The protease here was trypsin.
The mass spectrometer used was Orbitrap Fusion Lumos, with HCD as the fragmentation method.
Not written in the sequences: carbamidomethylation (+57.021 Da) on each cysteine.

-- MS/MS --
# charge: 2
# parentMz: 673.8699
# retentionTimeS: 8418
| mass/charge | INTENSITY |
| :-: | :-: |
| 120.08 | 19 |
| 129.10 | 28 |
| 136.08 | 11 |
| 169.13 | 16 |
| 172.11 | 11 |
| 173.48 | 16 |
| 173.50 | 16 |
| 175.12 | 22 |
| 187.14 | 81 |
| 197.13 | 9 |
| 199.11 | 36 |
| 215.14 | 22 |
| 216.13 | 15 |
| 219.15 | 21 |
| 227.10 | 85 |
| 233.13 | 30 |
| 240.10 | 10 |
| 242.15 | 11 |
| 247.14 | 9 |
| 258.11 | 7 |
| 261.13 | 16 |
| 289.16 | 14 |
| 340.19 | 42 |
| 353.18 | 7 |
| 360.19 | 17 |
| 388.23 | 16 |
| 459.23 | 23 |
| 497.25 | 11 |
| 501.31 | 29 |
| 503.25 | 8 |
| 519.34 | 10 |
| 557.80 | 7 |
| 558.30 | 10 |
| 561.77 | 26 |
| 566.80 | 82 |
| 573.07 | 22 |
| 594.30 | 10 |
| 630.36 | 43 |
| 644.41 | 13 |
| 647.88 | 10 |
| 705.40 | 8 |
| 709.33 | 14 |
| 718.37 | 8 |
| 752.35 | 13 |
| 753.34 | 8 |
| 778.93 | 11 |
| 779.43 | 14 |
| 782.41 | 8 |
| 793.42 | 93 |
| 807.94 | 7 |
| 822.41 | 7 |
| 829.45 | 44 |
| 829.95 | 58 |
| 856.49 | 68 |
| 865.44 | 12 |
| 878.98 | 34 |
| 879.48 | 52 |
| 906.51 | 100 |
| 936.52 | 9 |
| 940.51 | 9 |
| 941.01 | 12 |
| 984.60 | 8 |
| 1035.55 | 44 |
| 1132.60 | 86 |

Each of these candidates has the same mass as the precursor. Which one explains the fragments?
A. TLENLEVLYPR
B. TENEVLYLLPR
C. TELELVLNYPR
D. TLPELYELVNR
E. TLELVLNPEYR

D - TLPELYELVNR.

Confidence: near certain, 99%
Identified fragments: 906.51 -> y7 | 793.42 -> y6 | 1132.60 -> y9 | 227.10 -> internal PE | 566.80 -> y9(2+) | 187.14 -> a2 | 1035.55 -> y8 | 630.36 -> y5 | 340.19 -> internal LPE | 199.11 -> internal PE-28 | 501.31 -> y4 | 175.12 -> y1 | 215.14 -> b2 | 388.23 -> y3 | 289.16 -> y2 | 136.08 -> Y immonium | 558.30 -> y9-17(2+) | 197.13 -> b2-18 | 503.25 -> internal PELY | 557.80 -> y9-18(2+)